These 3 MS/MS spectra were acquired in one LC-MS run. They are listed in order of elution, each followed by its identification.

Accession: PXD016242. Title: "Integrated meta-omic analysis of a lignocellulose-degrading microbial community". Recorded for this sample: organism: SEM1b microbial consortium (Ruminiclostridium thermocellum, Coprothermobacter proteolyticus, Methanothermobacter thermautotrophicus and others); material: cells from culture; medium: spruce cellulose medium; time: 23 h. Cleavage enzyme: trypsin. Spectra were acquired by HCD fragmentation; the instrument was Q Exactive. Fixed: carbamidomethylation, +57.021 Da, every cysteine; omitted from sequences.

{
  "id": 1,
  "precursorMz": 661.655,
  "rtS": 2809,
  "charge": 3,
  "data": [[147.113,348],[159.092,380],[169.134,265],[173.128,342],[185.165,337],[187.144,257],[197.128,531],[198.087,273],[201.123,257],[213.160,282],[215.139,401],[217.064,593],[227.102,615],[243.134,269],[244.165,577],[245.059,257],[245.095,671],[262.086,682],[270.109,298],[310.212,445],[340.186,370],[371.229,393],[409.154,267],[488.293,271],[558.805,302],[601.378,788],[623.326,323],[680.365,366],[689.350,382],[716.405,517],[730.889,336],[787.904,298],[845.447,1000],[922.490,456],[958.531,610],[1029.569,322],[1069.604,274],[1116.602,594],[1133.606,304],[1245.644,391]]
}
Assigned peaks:
y1	147.113
int TI-CO	187.144
int TI-H2O	197.128
b2-CH4SO	198.087
int TI	215.139
int IE	243.134
b2-NH3	245.059
b2	262.086
b3	409.154
y4	488.293
y10^2	558.805
y5	601.378
y11^2	623.326
y6	716.405
y14^2	787.904
y7	845.447
y8	958.531
y9	1029.569
y10	1116.602
y11	1245.644
Hits:
1. M[Oxidation]NFDTIESAIEDIRQGK [99%]
Mods: oxidation on M1 | Bonds covered: 11 of 16

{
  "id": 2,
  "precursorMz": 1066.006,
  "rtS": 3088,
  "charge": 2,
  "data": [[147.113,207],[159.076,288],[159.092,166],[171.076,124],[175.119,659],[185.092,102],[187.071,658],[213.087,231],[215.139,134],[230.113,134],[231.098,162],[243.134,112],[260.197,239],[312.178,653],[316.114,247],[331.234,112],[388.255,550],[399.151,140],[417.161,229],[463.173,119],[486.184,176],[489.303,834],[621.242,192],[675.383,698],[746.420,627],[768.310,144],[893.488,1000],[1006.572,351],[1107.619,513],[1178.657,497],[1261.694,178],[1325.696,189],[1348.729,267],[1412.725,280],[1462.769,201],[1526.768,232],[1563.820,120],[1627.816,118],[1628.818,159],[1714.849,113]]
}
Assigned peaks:
y1	147.113
a2	159.076
imm W	159.092
b2	187.071
int ET-H2O	213.087
int TI	215.139
int TGA	230.113
int ET	231.098
y2	260.197
b3	316.114
y3	331.234
y4	388.255
b4-H2O	399.151
b4	417.161
b5-H2O	486.184
y5	489.303
y6	675.383
y7	746.420
y8	893.488
y9	1006.572
y10	1107.619
y11	1178.657
y12-CH4SO	1261.694
y12	1325.696
y13-CH4SO	1348.729
y13	1412.725
y14-CH4SO	1462.769
y14	1526.768
y15-CH4SO	1563.820
y15	1627.816
y15 13C	1628.818
y16	1714.849
Hits:
1. GEETSTNSM[Oxidation]ATIFAWTGALK [99%]
Mods: oxidation on M9 | Bonds covered: 18 of 19

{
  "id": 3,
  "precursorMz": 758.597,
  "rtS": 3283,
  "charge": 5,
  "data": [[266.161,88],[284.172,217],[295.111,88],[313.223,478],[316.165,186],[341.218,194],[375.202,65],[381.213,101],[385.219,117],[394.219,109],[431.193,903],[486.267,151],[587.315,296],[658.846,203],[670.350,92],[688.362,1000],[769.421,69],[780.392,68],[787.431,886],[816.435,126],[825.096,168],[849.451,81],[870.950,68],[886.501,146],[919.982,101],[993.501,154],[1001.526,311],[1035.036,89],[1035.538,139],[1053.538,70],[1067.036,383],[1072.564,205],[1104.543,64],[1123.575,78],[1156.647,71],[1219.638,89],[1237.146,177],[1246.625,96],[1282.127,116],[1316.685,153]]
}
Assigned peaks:
y2-H2O	266.161
y2	284.172
int FM[Oxidation]	295.111
a4	313.223
int PFA	316.165
b4	341.218
int PSPV	381.213
y3	385.219
y7^2	394.219
int PFAD	431.193
y4	486.267
y5	587.315
y12^2	658.846
y6-H2O	670.350
y6	688.362
y7-H2O	769.421
y7	787.431
b25^3	825.096
y8	886.501
y9	1001.526
y10	1072.564
y11	1219.638
b25^2	1237.146
y12	1316.685
Hits:
1. VGAIFM[Oxidation]VDM[Oxidation]AHIAGLVAAGVHPSPVPFADVVTTTTHK [90%]
Mods: oxidation on M6 and oxidation on M9 | Bonds covered: 12 of 36